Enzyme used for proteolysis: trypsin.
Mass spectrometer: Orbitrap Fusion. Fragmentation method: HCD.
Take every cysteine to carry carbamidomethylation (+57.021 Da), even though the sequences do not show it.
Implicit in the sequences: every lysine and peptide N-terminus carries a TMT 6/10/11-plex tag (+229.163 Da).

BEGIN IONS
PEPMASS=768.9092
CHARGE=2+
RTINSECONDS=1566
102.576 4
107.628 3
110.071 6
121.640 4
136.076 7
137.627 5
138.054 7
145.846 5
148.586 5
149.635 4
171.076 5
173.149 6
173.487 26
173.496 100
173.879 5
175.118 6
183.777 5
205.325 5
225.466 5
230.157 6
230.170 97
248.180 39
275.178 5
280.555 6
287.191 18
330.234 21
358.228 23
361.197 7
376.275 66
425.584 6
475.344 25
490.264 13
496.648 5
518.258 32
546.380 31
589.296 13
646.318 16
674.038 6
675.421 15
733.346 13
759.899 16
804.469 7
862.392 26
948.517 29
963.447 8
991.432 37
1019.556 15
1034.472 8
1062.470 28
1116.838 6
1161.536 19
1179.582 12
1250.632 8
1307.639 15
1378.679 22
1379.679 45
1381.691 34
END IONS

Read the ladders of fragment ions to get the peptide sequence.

Given a precursor m/z of 768.9092 and a charge of 2+, the neutral mass equals 1535.804 Da.

The y series goes from the C-terminus, and its starting value is water plus a proton (19.018):
y1 376.275: +357.257 = K(+229.16)
y2 475.344: +99.069 = V
y3 546.380: +71.036 = A
y4 675.421: +129.041 = E
y5 804.469: +129.048 = E
y7 948.517: +144.048 = perhaps G + S (order unknown)
y8 1019.556: +71.039 = A
y9 1179.582: +160.026 = C(+57.02)
y10 1250.632: +71.050 = A
Difference between MH+ and the last y ion: 286.18 = G with the terminal +229.16

The b series is read from the N-terminus and starts from a proton (1.007):
b1 287.191: +286.184 = G with the terminal +229.16
b2 358.228: +71.037 = A
b3 518.258: +160.030 = C(+57.02)
b4 589.296: +71.038 = A
b5 646.318: +57.022 = G
b6 733.346: +87.028 = S
b7 862.392: +129.046 = E
b8 991.432: +129.040 = E
b9 1062.470: +71.038 = A
b10 1161.536: +99.066 = V
Between the last b ion and the whole peptide (MH+ - H2O): 357.26 = K(+229.16)

For the matched peptide, GACAGSEEAVK, the calculated mass is 1535.802 Da.

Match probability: 0.99
Assignments: 376.275 is y1; 475.344 is y2; 546.380 is y3; 675.421 is y4; 804.469 is y5; 948.517 is y7; 1019.556 is y8; 1179.582 is y9; 1250.632 is y10; 287.191 is b1; 358.228 is b2; 518.258 is b3; 589.296 is b4; 646.318 is b5; 733.346 is b6; 862.392 is b7; 991.432 is b8; 1062.470 is b9; 1161.536 is b10; 330.234 is a2; 490.264 is a3; 1034.472 is a9; 759.899 is precursor-18(2+); 230.170 is cleaved tag